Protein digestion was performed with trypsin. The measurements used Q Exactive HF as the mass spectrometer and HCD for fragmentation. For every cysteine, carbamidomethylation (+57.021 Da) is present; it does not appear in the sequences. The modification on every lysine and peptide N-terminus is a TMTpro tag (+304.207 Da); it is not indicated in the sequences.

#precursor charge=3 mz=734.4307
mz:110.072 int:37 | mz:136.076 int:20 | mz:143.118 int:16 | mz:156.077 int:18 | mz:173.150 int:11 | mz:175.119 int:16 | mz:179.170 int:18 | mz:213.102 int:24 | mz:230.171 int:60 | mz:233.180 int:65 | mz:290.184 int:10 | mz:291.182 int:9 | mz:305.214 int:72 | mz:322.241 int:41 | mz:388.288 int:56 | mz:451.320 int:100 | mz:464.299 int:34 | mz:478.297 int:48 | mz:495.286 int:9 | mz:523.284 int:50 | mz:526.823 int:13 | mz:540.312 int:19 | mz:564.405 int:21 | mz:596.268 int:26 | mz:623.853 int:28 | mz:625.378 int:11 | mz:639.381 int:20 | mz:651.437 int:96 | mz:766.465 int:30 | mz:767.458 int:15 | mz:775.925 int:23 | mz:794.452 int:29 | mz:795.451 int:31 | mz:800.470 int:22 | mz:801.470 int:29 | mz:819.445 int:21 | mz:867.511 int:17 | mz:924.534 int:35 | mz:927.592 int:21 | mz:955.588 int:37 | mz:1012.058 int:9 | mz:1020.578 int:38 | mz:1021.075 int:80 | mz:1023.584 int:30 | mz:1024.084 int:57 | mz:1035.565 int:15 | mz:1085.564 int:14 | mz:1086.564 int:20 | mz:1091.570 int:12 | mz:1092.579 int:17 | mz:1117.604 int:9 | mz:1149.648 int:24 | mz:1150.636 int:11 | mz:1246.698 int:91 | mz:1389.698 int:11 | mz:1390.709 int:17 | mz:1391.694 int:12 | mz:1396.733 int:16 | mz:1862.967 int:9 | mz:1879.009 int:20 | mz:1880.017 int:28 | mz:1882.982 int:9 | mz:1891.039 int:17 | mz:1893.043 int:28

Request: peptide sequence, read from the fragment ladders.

The precursor, m/z 734.4307 with charge state 3+, has neutral mass 2200.270 Da.

Starting from water plus a proton (19.018), the y series reads from the C-terminus:
y1 451.320: +432.302 = K(+304.21)
y2 564.405: +113.085 = L/I
y3 651.437: +87.032 = S
y4 766.465: +115.028 = D
y5 867.511: +101.046 = T
y6 924.534: +57.023 = G
y8 1149.648: +225.114 = possibly P + Q
y9 1246.698: +97.050 = P
Gap from the last y ion to MH+: 954.58 = a gap, left open

Start at 1.007 (a proton) and follow the b series from the N-terminus:
b? 523.284: +522.277 = possibly A + M(+15.99), or M + S, after taking off the terminal +304.21
b? 955.588: +432.304 = K(+304.21)

Together the steps give (522.277 Da)KP(225.114 Da)GTDSLK, with each open stretch written as its mass. Each L may be isoleucine.

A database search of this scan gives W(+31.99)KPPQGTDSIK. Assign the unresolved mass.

(+304.21)-W(+31.99) accounts for the 522.277 gap (calc. 522.276).
PQ accounts for the 225.114 gap (calc. 225.111).
Whole peptide: calculated 2200.267 Da, measured 2200.270.

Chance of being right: 0.90
Peaks accounted for: 451.32: y1 | 564.41: y2 | 651.44: y3 | 766.47: y4 | 867.51: y5 | 924.53: y6 | 1149.65: y8 | 1246.70: y9 | 623.85: y9++ | 523.28: b1 | 955.59: b2 | 478.30: b2++ | 526.82: b3++ | 639.38: b5++ | 775.93: b8++ | 819.45: b9++ | 1035.57: y7-NH3 | 495.29: a1 | 927.59: a2 | 596.27: internal PPQGTD | 305.21: cleaved tag